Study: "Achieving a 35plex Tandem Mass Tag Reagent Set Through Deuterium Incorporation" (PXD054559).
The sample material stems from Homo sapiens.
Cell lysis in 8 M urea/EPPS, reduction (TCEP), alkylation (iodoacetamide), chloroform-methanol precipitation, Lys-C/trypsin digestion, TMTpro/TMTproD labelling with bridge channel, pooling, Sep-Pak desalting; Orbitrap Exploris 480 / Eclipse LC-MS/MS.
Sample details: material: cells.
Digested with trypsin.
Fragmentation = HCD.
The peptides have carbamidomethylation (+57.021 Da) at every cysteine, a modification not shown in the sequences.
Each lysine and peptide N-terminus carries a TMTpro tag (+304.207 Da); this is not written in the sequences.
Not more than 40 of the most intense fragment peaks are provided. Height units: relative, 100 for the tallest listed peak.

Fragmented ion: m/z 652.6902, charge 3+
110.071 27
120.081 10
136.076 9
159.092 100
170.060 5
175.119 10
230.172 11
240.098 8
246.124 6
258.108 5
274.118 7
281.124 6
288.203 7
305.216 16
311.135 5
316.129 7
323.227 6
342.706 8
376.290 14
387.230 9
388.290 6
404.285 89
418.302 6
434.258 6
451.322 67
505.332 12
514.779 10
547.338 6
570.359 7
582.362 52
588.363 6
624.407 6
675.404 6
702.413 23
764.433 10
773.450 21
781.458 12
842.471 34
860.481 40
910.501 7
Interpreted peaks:
y1 451.322
y2 582.362
y4 781.458
y5 910.501
b1 404.285
b3 588.363
b4 702.413
b5 773.450
b6 860.481
y4-NH3 764.433
b3-H2O 570.359
b6-H2O 842.471
a1 376.290
int EQ-H2O 240.098
int SW-CO 246.124
int EQ 258.108
int SW 274.118
int WE 316.129
imm(W) 159.092
cleaved tag 305.216
Top candidate: VPSNASWEQAMK
ID confidence: firm
Modified residues: only the fixed ones; Calculated mass: 1955.0432 Da; Precursor error: +2.9 ppm; Explained intensity: 76%; Cleavages seen: 9 of 11; Neutral mass: 1955.049 Da